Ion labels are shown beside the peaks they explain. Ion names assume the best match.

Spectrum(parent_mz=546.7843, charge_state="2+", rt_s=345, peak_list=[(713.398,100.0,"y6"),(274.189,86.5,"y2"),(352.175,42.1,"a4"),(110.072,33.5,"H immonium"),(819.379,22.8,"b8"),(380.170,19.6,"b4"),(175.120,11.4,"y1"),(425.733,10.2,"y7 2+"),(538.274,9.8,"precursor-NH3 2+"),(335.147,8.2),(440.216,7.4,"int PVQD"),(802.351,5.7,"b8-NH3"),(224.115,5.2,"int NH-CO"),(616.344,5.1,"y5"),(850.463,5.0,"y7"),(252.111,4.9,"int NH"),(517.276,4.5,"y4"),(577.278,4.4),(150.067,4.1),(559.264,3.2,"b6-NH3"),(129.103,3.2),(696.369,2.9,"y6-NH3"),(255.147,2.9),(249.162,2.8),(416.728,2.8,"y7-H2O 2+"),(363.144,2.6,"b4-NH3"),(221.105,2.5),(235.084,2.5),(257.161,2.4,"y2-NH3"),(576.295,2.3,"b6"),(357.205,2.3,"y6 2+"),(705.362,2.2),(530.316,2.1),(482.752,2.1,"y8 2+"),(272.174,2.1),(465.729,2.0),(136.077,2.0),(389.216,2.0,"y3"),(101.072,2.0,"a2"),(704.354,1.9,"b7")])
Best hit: GANHPVQDVR
Assignment confidence: secure
Theoretical neutral mass: 1091.5472 Da
Mass error: +6.3 ppm
Intensity explained: 91%
Protein's organism: Acididesulfobacillus acetoxydans
Precursor neutral mass: 1091.554 Da
Residues the ladder does not order: G1-A2

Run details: Source organism: Acididesulfobacillus acetoxydans. Sample details: strain: DSM 29876; material: cells; medium: anoxic basal medium with glycerol and yeast extract; time: mid-exponential phase; treatment: sulfate as electron acceptor (20 mM sulfate). Enzymatic digestion was performed using trypsin. Run on Orbitrap Exploris 480, fragmented with HCD.